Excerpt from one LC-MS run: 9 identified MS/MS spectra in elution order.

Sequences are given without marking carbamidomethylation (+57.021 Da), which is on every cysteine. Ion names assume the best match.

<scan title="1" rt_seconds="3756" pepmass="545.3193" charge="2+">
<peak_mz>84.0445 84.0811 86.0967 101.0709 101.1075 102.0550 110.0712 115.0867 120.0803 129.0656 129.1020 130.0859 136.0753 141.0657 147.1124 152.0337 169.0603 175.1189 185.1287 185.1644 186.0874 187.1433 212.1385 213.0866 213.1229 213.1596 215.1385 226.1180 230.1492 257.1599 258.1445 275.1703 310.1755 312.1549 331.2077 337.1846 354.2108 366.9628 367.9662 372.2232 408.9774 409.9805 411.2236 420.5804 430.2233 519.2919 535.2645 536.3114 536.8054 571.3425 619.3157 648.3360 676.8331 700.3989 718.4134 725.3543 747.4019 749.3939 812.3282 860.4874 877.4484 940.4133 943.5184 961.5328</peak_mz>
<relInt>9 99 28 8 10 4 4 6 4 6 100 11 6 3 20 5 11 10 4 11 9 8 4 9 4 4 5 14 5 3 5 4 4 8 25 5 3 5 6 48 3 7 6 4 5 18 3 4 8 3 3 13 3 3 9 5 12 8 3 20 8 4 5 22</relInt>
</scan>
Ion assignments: {"84.0445": "Imm-E-H2O", "84.0811": "Imm-K-NH3", "86.0967": "Imm-L/I", "101.0709": "Imm-Q", "101.1075": "a1", "102.0550": "Imm-E", "120.0803": "Imm-F", "129.1020": "y1-H2O", "130.0859": "y1-NH3", "147.1124": "y1", "212.1385": "b2-H2O", "213.1229": "b2-NH3", "230.1492": "b2", "257.1599": "y2-H2O", "258.1445": "y2-NH3", "275.1703": "y2", "354.2108": "y3-H2O", "372.2232": "y3", "519.2919": "y4", "536.3114": "precursor-H2O²⁺", "536.8054": "precursor-NH3²⁺", "571.3425": "b5", "648.3360": "y5", "700.3989": "b6-H2O", "718.4134": "b6", "747.4019": "y6", "860.4874": "y7", "943.5184": "b8", "961.5328": "y8"}
Rank 1: KTLVEFPQK (99%)

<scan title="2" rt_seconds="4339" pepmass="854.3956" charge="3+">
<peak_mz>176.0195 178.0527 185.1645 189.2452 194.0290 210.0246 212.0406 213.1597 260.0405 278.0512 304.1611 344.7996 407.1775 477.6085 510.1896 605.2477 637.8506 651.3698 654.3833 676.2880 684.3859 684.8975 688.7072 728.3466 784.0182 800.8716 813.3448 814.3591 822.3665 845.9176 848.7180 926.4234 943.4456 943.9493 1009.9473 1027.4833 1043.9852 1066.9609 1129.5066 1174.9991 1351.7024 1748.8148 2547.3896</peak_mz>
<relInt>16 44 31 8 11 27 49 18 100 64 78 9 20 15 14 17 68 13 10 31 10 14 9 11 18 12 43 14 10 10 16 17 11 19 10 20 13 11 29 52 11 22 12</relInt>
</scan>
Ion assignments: {"185.1645": "a2", "213.1597": "b2", "304.1611": "y2", "407.1775": "y7²⁺", "605.2477": "y5", "676.2880": "y6", "813.3448": "y7", "848.7180": "precursor-NH3³⁺", "926.4234": "y8", "943.4456": "b16²⁺", "943.9493": "b16²⁺ 13C", "1009.9473": "y17²⁺", "1027.4833": "y9", "1066.9609": "y18²⁺", "1129.5066": "b20²⁺", "1174.9991": "y20²⁺", "1748.8148": "b15"}
Rank 1: IVSENPQREACSYTIHAEGDER (90%)

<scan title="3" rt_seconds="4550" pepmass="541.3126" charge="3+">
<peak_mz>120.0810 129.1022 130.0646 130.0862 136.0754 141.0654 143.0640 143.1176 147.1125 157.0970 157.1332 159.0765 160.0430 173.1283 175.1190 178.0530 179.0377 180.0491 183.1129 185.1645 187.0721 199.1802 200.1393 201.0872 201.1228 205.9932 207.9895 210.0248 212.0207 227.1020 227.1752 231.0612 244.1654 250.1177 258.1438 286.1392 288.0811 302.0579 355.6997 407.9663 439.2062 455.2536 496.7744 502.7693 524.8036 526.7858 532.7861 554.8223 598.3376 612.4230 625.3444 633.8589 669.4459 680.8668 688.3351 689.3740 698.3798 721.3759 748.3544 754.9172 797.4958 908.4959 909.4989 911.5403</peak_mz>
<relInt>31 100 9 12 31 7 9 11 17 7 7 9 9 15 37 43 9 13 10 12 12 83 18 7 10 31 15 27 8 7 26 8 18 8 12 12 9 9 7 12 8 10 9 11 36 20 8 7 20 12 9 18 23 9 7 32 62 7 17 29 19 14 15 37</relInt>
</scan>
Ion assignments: {"120.0810": "Imm-F", "175.1190": "y1", "199.1802": "a2", "200.1393": "y3-NH3²⁺", "201.0872": "internal EA", "227.1752": "b2", "524.8036": "y9²⁺", "598.3376": "y10²⁺", "612.4230": "y5", "625.3444": "y11-NH3²⁺", "633.8589": "y11²⁺", "669.4459": "y6", "689.3740": "y12-H2O²⁺", "698.3798": "y12²⁺", "754.9172": "y13²⁺", "797.4958": "y7", "911.5403": "y8"}
Rank 1: LLEAFHNQGPVIKR (99%)

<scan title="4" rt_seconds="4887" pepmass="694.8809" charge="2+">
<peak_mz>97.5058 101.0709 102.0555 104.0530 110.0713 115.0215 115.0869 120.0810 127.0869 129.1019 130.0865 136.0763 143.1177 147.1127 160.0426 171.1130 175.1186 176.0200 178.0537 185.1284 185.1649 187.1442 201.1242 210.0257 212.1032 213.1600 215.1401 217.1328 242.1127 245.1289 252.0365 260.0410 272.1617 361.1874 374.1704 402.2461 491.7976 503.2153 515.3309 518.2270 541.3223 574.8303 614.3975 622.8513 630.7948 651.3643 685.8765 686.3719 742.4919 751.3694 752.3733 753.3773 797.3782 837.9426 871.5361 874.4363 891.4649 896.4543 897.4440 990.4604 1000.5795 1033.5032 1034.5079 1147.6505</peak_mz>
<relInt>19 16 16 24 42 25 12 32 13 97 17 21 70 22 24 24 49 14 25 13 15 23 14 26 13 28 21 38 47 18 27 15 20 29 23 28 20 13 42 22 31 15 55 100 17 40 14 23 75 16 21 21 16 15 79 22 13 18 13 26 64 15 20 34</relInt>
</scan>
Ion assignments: {"101.0709": "Imm-Q", "102.0555": "Imm-E", "120.0810": "Imm-F", "175.1186": "y1", "242.1127": "b3", "374.1704": "internal PFE", "402.2461": "y3", "503.2153": "internal PFEE", "515.3309": "y4", "518.2270": "b5", "614.3975": "y5", "622.8513": "y10²⁺", "651.3643": "y11²⁺", "685.8765": "precursor-H2O²⁺", "686.3719": "precursor-NH3²⁺", "742.4919": "y6", "871.5361": "y7", "874.4363": "b8", "1000.5795": "y8", "1147.6505": "y9"}
Rank 1: SGPFEEKVIQVR (99%)

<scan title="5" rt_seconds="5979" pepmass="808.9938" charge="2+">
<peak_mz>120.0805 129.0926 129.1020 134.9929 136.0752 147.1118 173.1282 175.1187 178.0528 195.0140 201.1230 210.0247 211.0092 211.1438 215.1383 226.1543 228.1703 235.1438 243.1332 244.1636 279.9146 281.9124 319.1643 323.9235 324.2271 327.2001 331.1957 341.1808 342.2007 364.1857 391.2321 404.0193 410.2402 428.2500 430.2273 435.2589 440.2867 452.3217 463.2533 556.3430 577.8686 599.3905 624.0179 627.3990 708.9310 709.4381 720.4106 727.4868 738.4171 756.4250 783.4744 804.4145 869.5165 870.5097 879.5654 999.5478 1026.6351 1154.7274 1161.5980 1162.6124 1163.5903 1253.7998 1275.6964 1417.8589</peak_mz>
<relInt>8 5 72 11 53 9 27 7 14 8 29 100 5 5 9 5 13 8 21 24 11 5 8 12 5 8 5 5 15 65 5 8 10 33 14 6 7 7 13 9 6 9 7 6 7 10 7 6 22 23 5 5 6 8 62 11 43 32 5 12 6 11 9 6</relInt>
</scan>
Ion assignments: {"120.0805": "Imm-F", "129.1020": "y1-H2O", "136.0752": "Imm-Y", "147.1118": "y1", "173.1282": "a2", "201.1230": "b2", "211.1438": "internal PL", "226.1543": "y2-H2O", "228.1703": "internal VK", "244.1636": "y2", "324.2271": "internal PLL", "331.1957": "y3", "364.1857": "b3", "391.2321": "internal YVK", "410.2402": "y4-H2O", "428.2500": "y4", "435.2589": "a4", "440.2867": "y8²⁺", "452.3217": "internal PLLK", "463.2533": "b4", "556.3430": "y5", "577.8686": "y10²⁺", "627.3990": "y11²⁺", "708.9310": "y12²⁺", "709.4381": "y12²⁺ 13C", "720.4106": "b6-H2O", "738.4171": "b6", "879.5654": "y8", "1026.6351": "y9", "1154.7274": "y10", "1253.7998": "y11"}
Rank 1: SIYVKFPLLKPSPK (99%)

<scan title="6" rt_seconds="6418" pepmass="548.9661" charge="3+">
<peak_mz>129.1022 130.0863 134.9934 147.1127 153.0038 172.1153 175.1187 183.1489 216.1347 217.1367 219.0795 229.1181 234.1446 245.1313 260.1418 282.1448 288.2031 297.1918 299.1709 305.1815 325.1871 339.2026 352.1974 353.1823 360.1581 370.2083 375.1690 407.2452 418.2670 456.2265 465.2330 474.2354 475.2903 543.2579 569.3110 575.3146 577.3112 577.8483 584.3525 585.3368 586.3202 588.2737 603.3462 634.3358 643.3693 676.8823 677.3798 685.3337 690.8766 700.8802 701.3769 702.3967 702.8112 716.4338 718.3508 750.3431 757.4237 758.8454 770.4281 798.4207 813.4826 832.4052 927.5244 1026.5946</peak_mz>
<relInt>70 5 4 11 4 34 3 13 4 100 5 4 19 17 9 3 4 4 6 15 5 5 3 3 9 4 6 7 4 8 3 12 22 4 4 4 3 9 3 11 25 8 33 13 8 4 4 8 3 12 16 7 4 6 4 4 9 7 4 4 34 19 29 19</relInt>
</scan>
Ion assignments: {"129.1022": "y1-H2O", "130.0863": "y1-NH3", "147.1127": "y1", "216.1347": "y2-H2O", "217.1367": "a2", "229.1181": "internal LD", "234.1446": "y2", "245.1313": "b2", "260.1418": "internal MK", "299.1709": "internal IQG", "305.1815": "y3", "325.1871": "internal NPI", "339.2026": "internal PIQ", "360.1581": "b3", "370.2083": "internal QGLA", "375.1690": "internal DMK", "407.2452": "y8²⁺", "418.2670": "y4", "456.2265": "b8-H2O²⁺", "465.2330": "b8²⁺", "474.2354": "internal DMKV", "475.2903": "y5", "577.8483": "y11²⁺", "585.3368": "y6-H2O", "586.3202": "y6-NH3", "603.3462": "y6", "643.3693": "y12²⁺", "700.8802": "y13²⁺", "701.3769": "y13²⁺ 13C", "716.4338": "y7", "757.4237": "y14²⁺", "813.4826": "y8", "832.4052": "b7", "927.5244": "y9", "1026.5946": "y10"}
Rank 1: MLDMKVNPIQGLASK (99%)

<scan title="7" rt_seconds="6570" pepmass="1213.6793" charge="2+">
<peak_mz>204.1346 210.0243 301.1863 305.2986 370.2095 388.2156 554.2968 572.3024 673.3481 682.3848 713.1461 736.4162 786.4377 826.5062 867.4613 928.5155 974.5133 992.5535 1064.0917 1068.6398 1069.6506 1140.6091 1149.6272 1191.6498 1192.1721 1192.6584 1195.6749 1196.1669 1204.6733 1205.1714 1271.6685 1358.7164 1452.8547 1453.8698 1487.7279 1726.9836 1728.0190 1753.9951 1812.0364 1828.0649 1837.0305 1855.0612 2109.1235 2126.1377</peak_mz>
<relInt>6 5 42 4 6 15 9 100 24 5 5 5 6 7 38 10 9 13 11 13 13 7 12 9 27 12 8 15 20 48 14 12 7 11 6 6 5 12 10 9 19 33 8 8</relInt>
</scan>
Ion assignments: {"204.1346": "y2", "301.1863": "y3", "370.2095": "y4-H2O", "388.2156": "y4", "554.2968": "y6-H2O", "572.3024": "y6", "673.3481": "y7", "786.4377": "y8", "826.5062": "b7", "974.5133": "y10", "992.5535": "y19²⁺", "1068.6398": "b9", "1069.6506": "b9 13C", "1140.6091": "b22²⁺", "1204.6733": "precursor-H2O²⁺", "1205.1714": "precursor-NH3²⁺", "1271.6685": "y13", "1358.7164": "y14", "1452.8547": "b13", "1453.8698": "b13 13C", "1753.9951": "b16", "1837.0305": "b17-H2O", "1855.0612": "b17", "2109.1235": "b20-NH3", "2126.1377": "b20"}
Rank 1: TLLDRVKLESPTVSTLTPSSPGK (99%)

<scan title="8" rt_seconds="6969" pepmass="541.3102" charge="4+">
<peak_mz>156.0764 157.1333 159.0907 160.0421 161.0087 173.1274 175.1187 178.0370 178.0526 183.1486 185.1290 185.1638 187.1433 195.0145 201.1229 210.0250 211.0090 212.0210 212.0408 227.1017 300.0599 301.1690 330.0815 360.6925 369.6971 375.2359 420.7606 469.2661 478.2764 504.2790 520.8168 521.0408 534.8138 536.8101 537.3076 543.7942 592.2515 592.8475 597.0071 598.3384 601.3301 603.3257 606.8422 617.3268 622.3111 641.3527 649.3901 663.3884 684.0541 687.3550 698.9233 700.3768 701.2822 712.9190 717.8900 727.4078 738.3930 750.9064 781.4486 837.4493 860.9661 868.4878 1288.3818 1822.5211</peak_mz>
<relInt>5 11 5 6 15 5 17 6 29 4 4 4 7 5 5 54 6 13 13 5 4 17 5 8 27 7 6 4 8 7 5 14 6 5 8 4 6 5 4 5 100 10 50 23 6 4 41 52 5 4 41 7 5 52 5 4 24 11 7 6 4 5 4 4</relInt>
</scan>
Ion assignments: {"173.1274": "internal LS-CO", "175.1187": "y1", "201.1229": "internal LS", "227.1017": "internal PE", "301.1690": "y5²⁺", "360.6925": "y6-H2O²⁺", "369.6971": "y6²⁺", "375.2359": "y3", "469.2661": "b10-H2O²⁺", "478.2764": "b10²⁺", "504.2790": "y4", "534.8138": "b11²⁺", "536.8101": "precursor-H2O⁴⁺", "598.3384": "b13-NH3²⁺", "601.3301": "y5", "606.8422": "b13²⁺", "663.3884": "b14²⁺", "712.9190": "b15²⁺", "738.3930": "y6", "781.4486": "b16²⁺", "837.4493": "y7"}
Rank 1: RRAGLGSGLSLSGLVHPELSR (90%)

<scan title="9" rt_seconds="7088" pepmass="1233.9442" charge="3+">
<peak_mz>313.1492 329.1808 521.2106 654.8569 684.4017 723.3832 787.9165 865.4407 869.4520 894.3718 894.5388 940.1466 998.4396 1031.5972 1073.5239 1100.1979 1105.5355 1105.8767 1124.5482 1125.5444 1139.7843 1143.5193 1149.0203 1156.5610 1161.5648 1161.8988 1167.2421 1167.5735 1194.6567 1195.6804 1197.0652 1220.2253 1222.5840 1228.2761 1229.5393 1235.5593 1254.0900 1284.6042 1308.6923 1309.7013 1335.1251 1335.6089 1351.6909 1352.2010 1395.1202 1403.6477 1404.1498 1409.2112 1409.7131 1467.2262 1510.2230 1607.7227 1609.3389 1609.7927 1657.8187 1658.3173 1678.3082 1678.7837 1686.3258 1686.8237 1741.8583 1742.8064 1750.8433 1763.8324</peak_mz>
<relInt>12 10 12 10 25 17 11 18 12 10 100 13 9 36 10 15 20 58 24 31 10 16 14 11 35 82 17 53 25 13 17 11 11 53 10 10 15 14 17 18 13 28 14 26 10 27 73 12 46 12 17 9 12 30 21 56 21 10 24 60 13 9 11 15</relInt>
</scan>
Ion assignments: {"329.1808": "b3", "654.8569": "y11²⁺", "684.4017": "y6", "723.3832": "y12²⁺", "894.5388": "y8", "998.4396": "b10", "1031.5972": "y9", "1124.5482": "y29³⁺", "1167.2421": "y30³⁺", "1167.5735": "y30³⁺ 13C", "1194.6567": "y10", "1228.2761": "precursor-NH3³⁺", "1308.6923": "y11", "1309.7013": "y11 13C", "1335.1251": "b23²⁺", "1351.6909": "y22²⁺", "1352.2010": "y22²⁺ 13C", "1395.1202": "b24-NH3²⁺", "1403.6477": "b24²⁺", "1404.1498": "b24²⁺ 13C", "1409.2112": "y23²⁺", "1510.2230": "y25²⁺", "1657.8187": "y28²⁺", "1658.3173": "y28²⁺ 13C", "1686.3258": "y29²⁺", "1686.8237": "y29²⁺ 13C", "1741.8583": "y30-NH3²⁺"}
Rank 1: TVQGPPTSDDIFEREYKYGAHNYHPLPVALER (90%)

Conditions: Species in the dataset: Homo sapiens and Mus musculus. Peptides were produced with trypsin as the protease. The instrument used was Q Exactive.